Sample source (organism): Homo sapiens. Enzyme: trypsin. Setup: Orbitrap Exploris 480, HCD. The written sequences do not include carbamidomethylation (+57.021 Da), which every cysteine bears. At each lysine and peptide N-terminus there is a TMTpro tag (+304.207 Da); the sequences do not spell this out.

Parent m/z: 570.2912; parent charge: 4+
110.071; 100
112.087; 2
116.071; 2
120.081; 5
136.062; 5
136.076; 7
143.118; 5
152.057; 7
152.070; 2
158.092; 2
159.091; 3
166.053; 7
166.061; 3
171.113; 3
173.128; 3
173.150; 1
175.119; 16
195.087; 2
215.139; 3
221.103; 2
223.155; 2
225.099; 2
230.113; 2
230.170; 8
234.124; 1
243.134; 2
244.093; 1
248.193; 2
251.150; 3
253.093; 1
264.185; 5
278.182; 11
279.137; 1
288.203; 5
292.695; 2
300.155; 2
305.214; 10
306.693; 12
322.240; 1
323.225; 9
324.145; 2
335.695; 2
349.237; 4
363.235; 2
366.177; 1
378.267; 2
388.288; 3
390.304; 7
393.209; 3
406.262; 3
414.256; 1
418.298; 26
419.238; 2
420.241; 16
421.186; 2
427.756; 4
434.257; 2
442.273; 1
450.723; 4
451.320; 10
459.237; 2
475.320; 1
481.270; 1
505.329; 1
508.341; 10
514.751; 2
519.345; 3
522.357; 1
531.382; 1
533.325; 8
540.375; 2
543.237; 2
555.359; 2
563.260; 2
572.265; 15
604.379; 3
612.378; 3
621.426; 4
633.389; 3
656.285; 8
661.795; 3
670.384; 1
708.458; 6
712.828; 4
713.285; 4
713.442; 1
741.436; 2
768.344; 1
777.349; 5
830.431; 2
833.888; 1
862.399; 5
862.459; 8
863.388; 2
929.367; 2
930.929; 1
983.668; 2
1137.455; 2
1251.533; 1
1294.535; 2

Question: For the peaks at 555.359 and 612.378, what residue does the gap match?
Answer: The observed gap, 57.019, agrees with the residue mass of glycine (G), 57.021.

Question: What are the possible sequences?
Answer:
* LHGIEIPERTDYEMDR: 99%

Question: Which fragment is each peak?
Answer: 110.07 -> H immonium | 112.09 -> R-NH3 immonium | 136.08 -> Y immonium | 143.12 -> GI-CO internal | 158.09 -> y(1)-NH3 | 171.11 -> GI internal | 175.12 -> y(1) | 195.09 -> HG internal | 215.14 -> IE-CO internal | 243.13 -> IE internal | 278.18 -> b(2)^2 | 300.16 -> GIE internal | 305.21 -> tag ion | 306.69 -> b(3)^2 | 363.24 -> b(4)^2 | 390.30 -> a(1) | 418.30 -> b(1) | 421.19 -> y(3) | 427.76 -> b(5)^2 | 543.24 -> y(8)^2 | 555.36 -> b(2) | 612.38 -> b(3) | 656.29 -> y(10)^2 | 712.83 -> y(11)^2 | 713.29 -> y(5) | 768.34 -> y(12)-H2O^2 | 777.35 -> y(12)^2 | 833.89 -> y(13)^2 | 862.40 -> y(14)^2 | 929.37 -> y(7) | 930.93 -> y(15)^2 | 1294.54 -> y(10)-NH3

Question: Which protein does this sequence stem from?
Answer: Iron-sulfur cluster co-chaperone protein HscB (HSCB, Q8IWL3), residues 144 to 159.

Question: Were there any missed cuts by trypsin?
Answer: 1 missed: after R9.